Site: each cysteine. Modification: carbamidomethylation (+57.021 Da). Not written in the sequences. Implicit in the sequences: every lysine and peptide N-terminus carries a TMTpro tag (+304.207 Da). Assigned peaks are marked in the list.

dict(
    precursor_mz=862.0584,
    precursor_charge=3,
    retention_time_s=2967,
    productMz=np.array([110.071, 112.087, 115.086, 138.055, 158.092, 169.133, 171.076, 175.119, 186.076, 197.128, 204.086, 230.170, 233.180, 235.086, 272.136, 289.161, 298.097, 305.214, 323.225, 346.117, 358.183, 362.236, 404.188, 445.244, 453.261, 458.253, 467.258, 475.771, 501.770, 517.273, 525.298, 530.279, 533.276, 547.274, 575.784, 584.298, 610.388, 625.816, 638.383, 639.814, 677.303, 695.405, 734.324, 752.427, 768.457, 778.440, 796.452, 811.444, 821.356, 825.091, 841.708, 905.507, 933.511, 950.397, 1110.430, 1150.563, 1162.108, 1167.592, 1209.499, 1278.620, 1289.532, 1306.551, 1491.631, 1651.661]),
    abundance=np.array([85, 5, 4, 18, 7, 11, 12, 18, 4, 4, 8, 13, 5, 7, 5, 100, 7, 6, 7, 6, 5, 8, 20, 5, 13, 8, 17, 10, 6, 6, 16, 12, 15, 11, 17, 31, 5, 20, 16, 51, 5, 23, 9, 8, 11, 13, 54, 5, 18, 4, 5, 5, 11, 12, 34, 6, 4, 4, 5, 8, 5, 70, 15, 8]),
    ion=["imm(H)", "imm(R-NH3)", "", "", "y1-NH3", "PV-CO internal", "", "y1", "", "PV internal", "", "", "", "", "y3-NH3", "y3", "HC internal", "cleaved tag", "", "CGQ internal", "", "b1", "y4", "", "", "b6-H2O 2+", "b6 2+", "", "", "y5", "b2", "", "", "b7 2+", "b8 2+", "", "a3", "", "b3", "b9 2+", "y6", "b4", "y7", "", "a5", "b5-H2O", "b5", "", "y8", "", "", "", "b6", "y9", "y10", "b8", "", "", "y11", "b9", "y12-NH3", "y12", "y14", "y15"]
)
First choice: GYIGTHCGQPVCESGCLN(+0.98)GGR
Posterior probability: 99%
PTMs: deamidation on N18; Theoretical neutral mass: 2583.1589 Da; Matched intensity: 76%; From protein: Fibrillin-1 (FBN1, P35555); Residues: 139-159; Observed mass: 2583.153 Da; Order not shown by the fragments: none

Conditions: The sample was prepared from Homo sapiens. Digestion of the proteins employed trypsin. Fragment spectra were generated by HCD and measured on Orbitrap Exploris 480.